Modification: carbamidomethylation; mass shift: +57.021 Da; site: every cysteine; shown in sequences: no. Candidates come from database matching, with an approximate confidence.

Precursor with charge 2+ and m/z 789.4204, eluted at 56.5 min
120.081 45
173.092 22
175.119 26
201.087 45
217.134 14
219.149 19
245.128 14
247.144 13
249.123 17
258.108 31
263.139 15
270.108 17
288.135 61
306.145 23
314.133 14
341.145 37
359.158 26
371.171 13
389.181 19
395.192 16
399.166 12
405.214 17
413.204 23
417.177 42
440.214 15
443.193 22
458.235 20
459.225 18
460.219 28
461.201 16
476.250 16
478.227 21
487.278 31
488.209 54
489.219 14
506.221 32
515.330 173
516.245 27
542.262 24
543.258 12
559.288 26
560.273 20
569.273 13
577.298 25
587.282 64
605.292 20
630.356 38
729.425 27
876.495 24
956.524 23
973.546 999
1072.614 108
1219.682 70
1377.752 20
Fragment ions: 175.119 = y1 | 515.330 = y5 | 630.356 = y6 | 729.425 = y7 | 876.495 = y8 | 973.546 = y9 | 487.278 = y9(2+) | 1072.614 = y10 | 1219.682 = y11 | 1377.752 = y13 | 201.087 = b2 | 258.108 = b3 | 359.158 = b4 | 506.221 = b5 | 605.292 = b6 | 956.524 = y9-NH3 | 341.145 = b4-H2O | 488.209 = b5-H2O | 587.282 = b6-H2O | 173.092 = a2 | 478.227 = a5 | 577.298 = a6 | 217.134 = int. PF-CO | 219.149 = int. FV-CO | 245.128 = int. PF | 247.144 = int. FV | 249.123 = int. TF | 288.135 = int. GTF-H2O | 306.145 = int. GTF | 405.214 = int. GTFV | 459.225 = int. PFVD | 516.245 = int. PFVDG | 120.081 = Imm-F
Candidate sequences:
1. AQ(+0.98)GTFVPFVDGGILR	99%
Elemental formula: C73H112N18O21
Share of listed intensity explained: 85%
Protein: Acid phosphatase type 7 (ACP7, Q6ZNF0)
Precursor neutral mass: 1576.826 Da
Order not fixed by the main ion series: A1-Q2, G11-L14

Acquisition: The sample originates from Homo sapiens. Protein digestion was performed with trypsin. Precursors were fragmented using HCD.